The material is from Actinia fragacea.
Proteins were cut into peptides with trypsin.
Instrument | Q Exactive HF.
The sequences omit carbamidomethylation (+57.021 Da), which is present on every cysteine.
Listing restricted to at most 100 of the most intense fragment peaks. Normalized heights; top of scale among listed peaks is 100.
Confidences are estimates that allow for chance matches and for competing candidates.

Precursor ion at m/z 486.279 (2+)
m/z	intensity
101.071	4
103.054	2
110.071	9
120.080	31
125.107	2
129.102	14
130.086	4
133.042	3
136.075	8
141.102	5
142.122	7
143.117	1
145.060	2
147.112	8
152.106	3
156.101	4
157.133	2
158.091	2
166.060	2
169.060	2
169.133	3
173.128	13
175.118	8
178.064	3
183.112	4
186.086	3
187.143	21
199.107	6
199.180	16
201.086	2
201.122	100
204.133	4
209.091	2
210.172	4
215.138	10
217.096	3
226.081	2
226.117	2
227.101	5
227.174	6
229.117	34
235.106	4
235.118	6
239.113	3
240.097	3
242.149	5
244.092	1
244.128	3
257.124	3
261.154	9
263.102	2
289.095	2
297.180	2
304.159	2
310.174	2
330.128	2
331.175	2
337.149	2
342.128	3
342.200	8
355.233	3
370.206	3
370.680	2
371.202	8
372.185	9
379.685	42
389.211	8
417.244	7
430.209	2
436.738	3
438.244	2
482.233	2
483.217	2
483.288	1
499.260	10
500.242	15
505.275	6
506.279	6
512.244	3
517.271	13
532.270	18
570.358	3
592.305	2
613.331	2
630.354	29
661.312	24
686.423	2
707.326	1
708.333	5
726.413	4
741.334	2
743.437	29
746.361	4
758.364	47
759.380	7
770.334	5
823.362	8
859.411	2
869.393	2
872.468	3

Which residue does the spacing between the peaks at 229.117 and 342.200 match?
They sit 113.083 apart, and that matches leucine or isoleucine (L/I) (residue mass 113.084).

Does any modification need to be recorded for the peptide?
No modification to report.

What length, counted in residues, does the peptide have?
Length: 8 residues.

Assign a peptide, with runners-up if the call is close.
DILLQQNK
Certainty: 0.99

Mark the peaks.
101.071 (Imm-Q), 129.102 (y1-18), 130.086 (y1-17), 147.112 (y1), 201.122 (a2), 229.117 (b2), 244.128 (y2-17), 261.154 (y2), 342.200 (b3), 355.233 (int(LLQ)), 370.206 (int(LQQ)), 371.202 (y3-18), 372.185 (y3-17), 389.211 (y3), 483.288 (int(LLQQ)), 499.260 (y4-18), 500.242 (y4-17), 517.271 (y4), 613.331 (y5-17), 630.354 (y5), 726.413 (y6-17), 743.437 (y6)
Likely co-fragmented peptide: LTPEDIER, charge 2, m/z 486.75; its peaks: 175.118 (y1), 215.138 (b2), 304.159 (y2), 417.244 (y3), 532.270 (y4), 661.312 (y5), 758.364 (y6), 859.411 (y7)